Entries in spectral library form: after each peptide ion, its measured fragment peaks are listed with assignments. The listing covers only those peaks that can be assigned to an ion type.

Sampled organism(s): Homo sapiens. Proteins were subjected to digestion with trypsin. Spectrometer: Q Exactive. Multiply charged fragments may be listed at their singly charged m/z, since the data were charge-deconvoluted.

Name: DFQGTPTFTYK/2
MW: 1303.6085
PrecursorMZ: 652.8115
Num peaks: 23
101.071 38 imm(Q)
120.080 32 imm(F)
129.102 11 y1-H2O+
130.086 8 y1-NH3+
136.075 8 imm(Y)
147.112 15 y1+
171.112 16 internal TP-CO
181.096 8 internal TP-H2O
199.107 8 internal TP
235.106 100 a2+
263.102 20 b2+
310.174 15 y2+
411.223 23 y3+
447.223 9 internal TPTF
558.291 18 y4+
659.335 12 y5+
738.378 8 y6-H2O+
756.389 75 y6+
857.434 10 y7+
896.452 16 y8-H2O+
914.461 39 y8+
1024.504 20 y9-H2O+
1025.488 15 y9-NH3+
Confidence: 0.99

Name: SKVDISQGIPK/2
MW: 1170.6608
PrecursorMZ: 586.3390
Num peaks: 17
101.071 9 imm(Q)
129.102 100 y1-H2O+
130.086 9 y1-NH3+
147.112 18 y1+
198.123 8 b2-H2O+
216.133 30 b2+
226.154 11 y2-H2O+
244.165 55 y2+
273.118 5 internal SQG
297.190 8 b3-H2O+
315.202 11 b3+
430.228 6 b4+
629.364 10 y6+
742.442 7 y7+
857.472 26 y8+
956.537 30 y9+
1084.624 8 y10+
Confidence: 0.99

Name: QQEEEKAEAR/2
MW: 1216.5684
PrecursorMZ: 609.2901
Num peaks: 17
101.071 8 a1+
102.055 6 imm(E)
175.118 18 y1+
229.127 6 a2+
239.112 9 b2-H2O+
240.096 36 b2-NH3+
246.154 43 y2+
369.139 9 b3-NH3+
375.195 11 y3+
446.233 29 y4+
472.225 7 y8-H2O++
574.329 26 y5+
600.284 76 precursor-H2O++
600.779 100 precursor-NH3++
703.366 11 y6+
832.409 25 y7+
961.451 32 y8+
Confidence: 0.99